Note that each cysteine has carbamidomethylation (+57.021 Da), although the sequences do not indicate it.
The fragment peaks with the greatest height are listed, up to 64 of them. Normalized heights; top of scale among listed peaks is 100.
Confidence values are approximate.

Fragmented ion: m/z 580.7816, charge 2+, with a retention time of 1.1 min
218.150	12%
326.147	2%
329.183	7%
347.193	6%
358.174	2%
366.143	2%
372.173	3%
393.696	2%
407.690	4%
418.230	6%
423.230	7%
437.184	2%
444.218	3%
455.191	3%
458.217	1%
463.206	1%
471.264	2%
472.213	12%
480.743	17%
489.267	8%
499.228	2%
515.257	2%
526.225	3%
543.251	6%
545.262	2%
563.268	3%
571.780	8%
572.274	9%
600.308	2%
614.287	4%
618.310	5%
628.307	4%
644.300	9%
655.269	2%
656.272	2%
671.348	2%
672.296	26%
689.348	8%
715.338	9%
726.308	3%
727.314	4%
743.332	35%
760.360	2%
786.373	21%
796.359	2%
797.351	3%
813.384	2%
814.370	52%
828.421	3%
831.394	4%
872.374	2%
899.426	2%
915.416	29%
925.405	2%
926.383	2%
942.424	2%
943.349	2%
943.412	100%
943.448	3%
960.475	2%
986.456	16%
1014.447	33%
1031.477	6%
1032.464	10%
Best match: AEDRAEAAEAK, firm
Modified residues: none | Formula: C46H77N15O20 | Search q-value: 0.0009
Peak assignments: 218.150 is y2, 329.183 is y3-18, 347.193 is y3, 372.173 is b7^2, 407.690 is b8^2, 418.230 is y4, 423.230 is y8^2, 444.218 is a4, 455.191 is b4-17, 463.206 is b9-18^2, 472.213 is b4, 480.743 is y9^2, 489.267 is y5, 515.257 is a5, 526.225 is b5-17, 543.251 is b5, 545.262 is y10^2, 571.780 is precursor-18^2, 572.274 is precursor-17^2, 618.310 is y6, 644.300 is a6, 655.269 is b6-17, 672.296 is b6, 689.348 is y7, 715.338 is a7, 726.308 is b7-17, 743.332 is b7, 786.373 is a8, 796.359 is b8-18, 797.351 is b8-17, 814.370 is b8, 828.421 is y8-17, 915.416 is a9, 925.405 is b9-18, 926.383 is b9-17, 943.412 is b9, 943.448 is y9-17, 960.475 is y9, 986.456 is a10, 1014.447 is b10

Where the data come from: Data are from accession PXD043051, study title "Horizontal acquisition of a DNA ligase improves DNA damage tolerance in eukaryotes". The sample comes from Adineta vaga. Recorded for this sample: material: whole animal soluble protein extract. Cleaved with trypsin. MS used: timsTOF Pro.